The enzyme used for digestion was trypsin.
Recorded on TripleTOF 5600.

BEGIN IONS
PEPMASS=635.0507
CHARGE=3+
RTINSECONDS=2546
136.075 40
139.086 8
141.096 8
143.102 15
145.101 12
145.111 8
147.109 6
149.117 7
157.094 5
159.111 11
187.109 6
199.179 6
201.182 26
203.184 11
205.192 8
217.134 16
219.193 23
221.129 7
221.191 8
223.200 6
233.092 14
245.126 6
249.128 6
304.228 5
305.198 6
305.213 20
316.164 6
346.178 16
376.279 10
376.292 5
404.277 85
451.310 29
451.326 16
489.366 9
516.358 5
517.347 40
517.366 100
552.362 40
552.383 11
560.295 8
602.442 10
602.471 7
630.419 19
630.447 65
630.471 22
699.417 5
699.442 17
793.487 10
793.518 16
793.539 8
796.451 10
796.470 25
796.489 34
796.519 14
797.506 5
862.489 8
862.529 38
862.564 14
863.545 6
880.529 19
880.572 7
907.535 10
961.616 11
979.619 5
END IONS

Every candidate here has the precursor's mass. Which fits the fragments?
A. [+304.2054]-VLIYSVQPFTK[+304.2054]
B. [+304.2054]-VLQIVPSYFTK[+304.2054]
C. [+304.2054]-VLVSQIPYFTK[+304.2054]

Option A, [+304.2054]-VLIYSVQPFTK[+304.2054]. Matching the b and y ions to the spectrum gives 10 for A, 6 for B and 6 for C.

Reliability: 0.99
Assigned peaks:
* 136.075 = Y immonium
* 187.109 = internal SV
* 305.213 = whole tag
* 346.178 = internal PFT
* 376.292 = a(1)
* 404.277 = b(1)
* 451.326 = y(1)
* 489.366 = a(2)
* 517.366 = b(2)
* 552.362 = y(2)
* 630.447 = b(3)
* 699.442 = y(3)
* 793.518 = b(4)
* 796.489 = y(4)
* 862.529 = b(5)-H2O
* 880.529 = b(5)
* 907.535 = y(5)-NH3
* 961.616 = b(6)-H2O
* 979.619 = b(6)